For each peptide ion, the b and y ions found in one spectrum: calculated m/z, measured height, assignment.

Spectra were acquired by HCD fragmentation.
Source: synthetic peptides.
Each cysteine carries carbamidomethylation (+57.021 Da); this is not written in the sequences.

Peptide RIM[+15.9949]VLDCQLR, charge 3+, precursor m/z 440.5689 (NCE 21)
175.12 <6> [y(1)]
209.12 <13> [b(3)^2]
258.65 <4> [b(4)^2]
270.19 <6> [b(2)]
288.20 <8> [y(2)]
288.65 <6> [y(4)^2]
315.19 <7> [b(5)^2]
346.16 <6> [y(5)^2]
372.71 <3> [b(6)^2]
402.71 <4> [y(6)^2]
416.26 <12> [y(3)]
417.23 <31> [b(3)]
452.24 <1> [y(7)^2]
516.30 <100> [b(4)]
576.29 <28> [y(4)]
629.38 <12> [b(5)]
691.32 <94> [y(5)]
744.41 <8> [b(6)]
804.40 <9> [y(6)]
903.47 <3> [y(7)]

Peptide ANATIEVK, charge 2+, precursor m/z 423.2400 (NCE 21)
147.11 <11> [y(1)]
186.09 <69> [b(2)]
246.18 <19> [y(2)]
257.12 <16> [b(3)]
295.18 <1> [y(5)^2]
330.70 <2> [y(6)^2]
358.17 <3> [b(4)]
375.22 <13> [y(3)]
387.72 <10> [y(7)^2]
488.31 <70> [y(4)]
589.36 <49> [y(5)]
660.39 <100> [y(6)]
774.44 <12> [y(7)]

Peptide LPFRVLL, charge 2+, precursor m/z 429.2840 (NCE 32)
132.10 <11> [y(1)]
211.14 <5> [b(2)]
245.19 <4> [y(2)]
257.66 <1> [b(4)^2]
307.19 <20> [b(5)^2]
363.74 <3> [b(6)^2]
372.74 <100> [y(6)^2]
500.36 <10> [y(4)]
514.31 <4> [b(4)]
613.38 <20> [b(5)]
647.42 <78> [y(5)]
726.47 <5> [b(6)]
744.48 <96> [y(6)]